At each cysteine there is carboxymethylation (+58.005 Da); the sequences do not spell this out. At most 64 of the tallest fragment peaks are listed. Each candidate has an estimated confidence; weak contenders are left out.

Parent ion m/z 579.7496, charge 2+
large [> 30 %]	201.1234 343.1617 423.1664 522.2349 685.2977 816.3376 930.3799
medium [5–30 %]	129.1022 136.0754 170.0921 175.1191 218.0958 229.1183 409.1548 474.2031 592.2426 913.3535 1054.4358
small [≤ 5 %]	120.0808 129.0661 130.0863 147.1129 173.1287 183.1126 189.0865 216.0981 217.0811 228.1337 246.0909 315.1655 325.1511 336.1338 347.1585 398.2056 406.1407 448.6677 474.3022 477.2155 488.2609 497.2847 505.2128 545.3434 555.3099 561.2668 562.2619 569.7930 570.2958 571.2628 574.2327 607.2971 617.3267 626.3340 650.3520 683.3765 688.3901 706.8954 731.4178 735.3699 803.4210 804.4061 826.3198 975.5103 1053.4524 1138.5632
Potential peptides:
1. DLNMYVSCR: firm
Formula: C47H75N13O17S2 | Calculated mass: 1157.4845 Da | Share of listed intensity explained: 81% | Measured neutral mass: 1157.485 Da | Residues the ladder does not order: D1-L2
Peak annotations:
- immonium Y, 136.0754
- y1, 175.1191
- a2, 201.1234
- int. NM-CO, 218.0958
- int. LN, 228.1337
- b2, 229.1183
- int. NM, 246.0909
- a3, 315.1655
- b3-H2O, 325.1511
- y2, 336.1338
- b3, 343.1617
- y3-NH3, 406.1407
- int. NMY, 409.1548
- y3, 423.1664
- b4, 474.2031
- y4-NH3, 505.2128
- y4, 522.2349
- y5, 685.2977
- y6, 816.3376
- y7-NH3, 913.3535
- y7, 930.3799

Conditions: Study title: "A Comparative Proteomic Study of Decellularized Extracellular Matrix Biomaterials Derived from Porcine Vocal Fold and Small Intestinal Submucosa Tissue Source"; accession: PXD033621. Organism: Sus scrofa. The study compares the proteomes of decellularized extracellular matrix (dECM) biomaterials from two porcine tissue sources. Native vocal fold tissue, vocal fold dECM, and a commercial small intestinal submucosa dECM were each analysed in six runs. Proteins were cut into peptides with trypsin. The instrument in this experiment was Orbitrap Fusion.